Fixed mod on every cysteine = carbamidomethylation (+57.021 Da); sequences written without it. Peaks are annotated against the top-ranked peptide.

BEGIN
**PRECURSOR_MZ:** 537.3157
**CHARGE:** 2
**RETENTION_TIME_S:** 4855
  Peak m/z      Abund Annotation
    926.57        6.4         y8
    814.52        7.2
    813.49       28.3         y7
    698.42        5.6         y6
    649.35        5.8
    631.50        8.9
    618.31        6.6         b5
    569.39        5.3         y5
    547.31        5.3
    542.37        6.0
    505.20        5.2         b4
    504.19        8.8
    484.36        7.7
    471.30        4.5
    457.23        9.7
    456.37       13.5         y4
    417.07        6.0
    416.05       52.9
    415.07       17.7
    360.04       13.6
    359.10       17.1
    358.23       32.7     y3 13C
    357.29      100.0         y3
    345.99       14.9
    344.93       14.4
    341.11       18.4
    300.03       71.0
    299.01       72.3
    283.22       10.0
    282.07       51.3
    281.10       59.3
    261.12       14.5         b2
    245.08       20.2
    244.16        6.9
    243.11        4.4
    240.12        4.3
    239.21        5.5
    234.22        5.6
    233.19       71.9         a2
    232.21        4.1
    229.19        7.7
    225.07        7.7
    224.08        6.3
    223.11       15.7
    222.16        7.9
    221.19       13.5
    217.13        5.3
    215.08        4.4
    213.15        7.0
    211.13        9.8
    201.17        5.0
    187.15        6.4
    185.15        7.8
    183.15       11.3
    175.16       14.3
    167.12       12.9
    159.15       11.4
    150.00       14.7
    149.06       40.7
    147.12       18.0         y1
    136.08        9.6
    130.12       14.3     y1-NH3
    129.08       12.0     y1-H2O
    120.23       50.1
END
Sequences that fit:
1) FLDEIVPLK (confidence 99%)
Formula: C52H84N10O14 | Monoisotopic mass: 1072.6168 Da | Precursor neutral mass: 1072.617 Da | Stretches of unproven order: P7-L8

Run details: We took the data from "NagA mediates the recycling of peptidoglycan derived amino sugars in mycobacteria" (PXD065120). Source species: Mycolicibacterium smegmatis. The digesting enzyme was trypsin. Spectra were acquired on Orbitrap Fusion. The fragment scans are low resolution (about ±0.5 m/z).